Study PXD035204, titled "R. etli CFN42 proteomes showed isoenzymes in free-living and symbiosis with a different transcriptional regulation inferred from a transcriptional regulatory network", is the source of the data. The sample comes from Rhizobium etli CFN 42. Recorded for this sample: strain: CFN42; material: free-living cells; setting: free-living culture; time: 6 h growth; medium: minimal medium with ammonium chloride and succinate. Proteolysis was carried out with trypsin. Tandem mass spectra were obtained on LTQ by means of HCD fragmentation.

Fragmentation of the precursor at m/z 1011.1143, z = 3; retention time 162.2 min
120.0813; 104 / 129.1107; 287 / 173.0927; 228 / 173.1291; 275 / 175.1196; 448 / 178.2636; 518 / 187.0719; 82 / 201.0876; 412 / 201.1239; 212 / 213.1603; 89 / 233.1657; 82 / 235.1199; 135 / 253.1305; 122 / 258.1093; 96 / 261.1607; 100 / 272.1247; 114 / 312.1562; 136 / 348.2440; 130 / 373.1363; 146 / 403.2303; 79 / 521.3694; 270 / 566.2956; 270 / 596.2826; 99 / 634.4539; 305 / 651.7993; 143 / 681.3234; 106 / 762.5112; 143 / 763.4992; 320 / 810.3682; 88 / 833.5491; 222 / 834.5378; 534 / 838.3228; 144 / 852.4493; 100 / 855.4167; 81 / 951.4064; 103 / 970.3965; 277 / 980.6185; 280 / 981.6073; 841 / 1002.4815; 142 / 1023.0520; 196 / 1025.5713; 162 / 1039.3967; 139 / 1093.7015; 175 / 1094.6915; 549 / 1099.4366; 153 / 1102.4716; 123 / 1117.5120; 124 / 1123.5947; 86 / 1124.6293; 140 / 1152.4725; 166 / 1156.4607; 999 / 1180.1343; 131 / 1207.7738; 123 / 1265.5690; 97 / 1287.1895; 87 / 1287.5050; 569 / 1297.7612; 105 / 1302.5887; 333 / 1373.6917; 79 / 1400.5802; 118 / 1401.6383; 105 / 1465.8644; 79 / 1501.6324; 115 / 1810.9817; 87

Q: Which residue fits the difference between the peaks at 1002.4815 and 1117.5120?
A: A residue mass of 115.0269, that of asparagine (N) with deamidation, matches the observed gap of 115.0305.

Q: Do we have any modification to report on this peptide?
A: Yes, record deamidation on N10 and carbamidomethylation on C20.

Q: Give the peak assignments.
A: 175.1196 [y1 +R]; 403.2303 [y3 +LD]; 566.2956 [y4 +Y]; 681.3234 [y5 +D]; 810.3682 [y6 +E]; 970.3965 [y7 +C[Carbamidomethyl]]; 1099.4366 [y8 +E]; 1156.4607 [y9 +G]; 1287.5050 [y10 +M]; 1400.5802 [y11 +L]; 1501.6324 [y12 +T]; 201.1239 [b2 +TV]; 855.4167 [b8]; 1002.4815 [b9 +F]; 1117.5120 [b10 +N[Deamidated]]; 1302.5887 [b12 +GQ]; 651.7993 [b12²⁺]; 173.1291 [a2]; 120.0813 [imm(F)]

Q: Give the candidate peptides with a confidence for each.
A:
1. TVANANHFFN[Deamidated]GQVETLMGEC[Carbamidomethyl]EDYLDR (prob. 98%)

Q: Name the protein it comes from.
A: Alpha/beta hydrolase protein (RHE_CH02255, Q2K801), residues 184 to 209.

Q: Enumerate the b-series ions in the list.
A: b2, b8, b9, b10 and b12.